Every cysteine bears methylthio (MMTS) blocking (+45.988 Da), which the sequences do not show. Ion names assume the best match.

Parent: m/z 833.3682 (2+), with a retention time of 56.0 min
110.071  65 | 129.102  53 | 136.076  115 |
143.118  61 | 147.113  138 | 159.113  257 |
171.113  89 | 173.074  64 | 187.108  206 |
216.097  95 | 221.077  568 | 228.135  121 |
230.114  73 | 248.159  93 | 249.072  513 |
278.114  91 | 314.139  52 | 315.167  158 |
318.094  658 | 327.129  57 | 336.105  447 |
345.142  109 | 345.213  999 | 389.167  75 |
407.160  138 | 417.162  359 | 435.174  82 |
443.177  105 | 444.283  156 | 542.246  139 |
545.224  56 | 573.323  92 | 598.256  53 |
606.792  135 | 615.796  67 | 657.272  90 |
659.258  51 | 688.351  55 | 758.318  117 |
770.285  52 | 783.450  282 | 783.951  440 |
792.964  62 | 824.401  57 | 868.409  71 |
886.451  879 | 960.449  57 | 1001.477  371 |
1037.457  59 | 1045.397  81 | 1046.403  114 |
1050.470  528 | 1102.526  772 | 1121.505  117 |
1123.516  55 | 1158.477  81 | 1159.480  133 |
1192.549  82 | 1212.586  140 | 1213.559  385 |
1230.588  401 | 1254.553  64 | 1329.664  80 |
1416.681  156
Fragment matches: 216.097 = b(2); 327.129 = b(3)-H2O; 345.142 = b(3); 545.224 = b(5); 598.256 = b(6)-H2O; 1046.403 = b(10); 1050.470 = y(10); 1121.505 = y(11); 1192.549 = y(12)
Best candidate: SQEEAAPCSPTSSLGR (confidence 90%)
Modified residues: only the fixed ones
Molecular formula: C65H108N20O27S2
Calculated monoisotopic mass: 1664.7134 Da
Precursor error: +5.1 ppm
Matched intensity: 10%
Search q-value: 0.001

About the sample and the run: Species sampled: Rattus norvegicus. Sample conditions: strain: BXH6 recombinant inbred; material: liver; genotype: Tuft1 nonsense mutant. Digestion enzyme: trypsin. MS instrument: Orbitrap Exploris 480 | fragmentation: HCD.